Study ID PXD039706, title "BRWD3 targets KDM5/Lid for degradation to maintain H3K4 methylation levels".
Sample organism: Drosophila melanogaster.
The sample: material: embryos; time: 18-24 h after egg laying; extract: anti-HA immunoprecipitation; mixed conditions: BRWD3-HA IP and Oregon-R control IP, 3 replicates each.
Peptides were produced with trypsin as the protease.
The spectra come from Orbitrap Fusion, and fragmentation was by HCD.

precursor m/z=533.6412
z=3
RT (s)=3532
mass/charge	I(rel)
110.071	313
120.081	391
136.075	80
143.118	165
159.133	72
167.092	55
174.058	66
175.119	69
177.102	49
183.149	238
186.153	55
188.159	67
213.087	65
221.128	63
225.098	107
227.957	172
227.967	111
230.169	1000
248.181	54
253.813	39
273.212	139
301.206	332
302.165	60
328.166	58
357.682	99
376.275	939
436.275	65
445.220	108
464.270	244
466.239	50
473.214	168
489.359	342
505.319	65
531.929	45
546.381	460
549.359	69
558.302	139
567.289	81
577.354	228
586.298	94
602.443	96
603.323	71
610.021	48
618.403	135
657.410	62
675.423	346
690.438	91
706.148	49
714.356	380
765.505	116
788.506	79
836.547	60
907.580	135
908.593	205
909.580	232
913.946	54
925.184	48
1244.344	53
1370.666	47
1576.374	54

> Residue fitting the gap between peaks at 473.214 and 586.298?
Observed difference: 113.084. Matching residue: leucine or isoleucine (L/I). Residue mass: 113.084.

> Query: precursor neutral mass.
First m/z − 1.00728, then × 3: 1597.902 Da.

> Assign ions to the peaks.
immonium H	110.07
immonium F	120.08
a2	221.13
internal SH	225.10
intact tag	230.17
b6^2	357.68
y1	376.28
a4	445.22
internal SHIQ	466.24
b4	473.21
y2	489.36
y3	546.38
a5	558.30
b5	586.30
b11-H2O^2	603.32
y4-H2O	657.41
y4	675.42
b6	714.36
y5	788.51

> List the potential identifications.
FTSHIQPLEGLK[+229.1629], probability 99%

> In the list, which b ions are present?
b4, b5 and b6.